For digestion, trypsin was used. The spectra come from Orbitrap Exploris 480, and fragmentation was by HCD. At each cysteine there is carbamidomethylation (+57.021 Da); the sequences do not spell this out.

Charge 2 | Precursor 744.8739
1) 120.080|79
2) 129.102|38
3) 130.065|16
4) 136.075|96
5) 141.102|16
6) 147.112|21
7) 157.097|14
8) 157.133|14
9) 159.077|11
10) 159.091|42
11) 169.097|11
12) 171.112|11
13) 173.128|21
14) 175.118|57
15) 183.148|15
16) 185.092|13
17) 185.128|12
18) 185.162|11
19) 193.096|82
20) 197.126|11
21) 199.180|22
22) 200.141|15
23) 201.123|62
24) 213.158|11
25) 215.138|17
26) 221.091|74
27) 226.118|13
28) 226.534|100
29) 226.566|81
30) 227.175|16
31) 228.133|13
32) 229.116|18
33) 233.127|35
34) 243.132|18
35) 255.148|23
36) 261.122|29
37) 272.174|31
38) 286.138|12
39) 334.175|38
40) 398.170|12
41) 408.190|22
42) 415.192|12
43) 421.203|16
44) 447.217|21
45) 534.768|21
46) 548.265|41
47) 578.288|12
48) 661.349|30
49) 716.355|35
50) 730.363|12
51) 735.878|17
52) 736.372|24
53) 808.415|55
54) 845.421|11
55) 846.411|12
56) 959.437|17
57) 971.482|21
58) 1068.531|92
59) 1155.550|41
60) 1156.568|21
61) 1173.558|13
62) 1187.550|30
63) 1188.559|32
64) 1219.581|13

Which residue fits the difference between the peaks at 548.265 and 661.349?
Gap of 113.084 observed, consistent with residue mass 113.084 for leucine or isoleucine (L/I).

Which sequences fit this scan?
{"GYLSPYFITNADK": 0.99}

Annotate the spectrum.
imm Y at 136.075; y9 at 1068.531; a2 at 193.096; imm F at 120.080; b2 at 221.091; int(LS) at 201.123; y7 at 808.415; y5 at 548.265; y10 at 1155.550; y1-H2O at 129.102; b3 at 334.175; int(PY-CO) at 233.127; y12²⁺ at 716.355; y6 at 661.349; int(PY) at 261.122; int(PYF) at 408.190; int(LS-CO) at 173.128; y9²⁺ at 534.768; y1 at 147.112; y4 at 447.217; b10 at 1156.568; y8 at 971.482; int(IT) at 215.138; b4 at 421.203; int(SP-CO) at 157.097; int(SP) at 185.092; y10²⁺ at 578.288; int(IT-H2O) at 197.126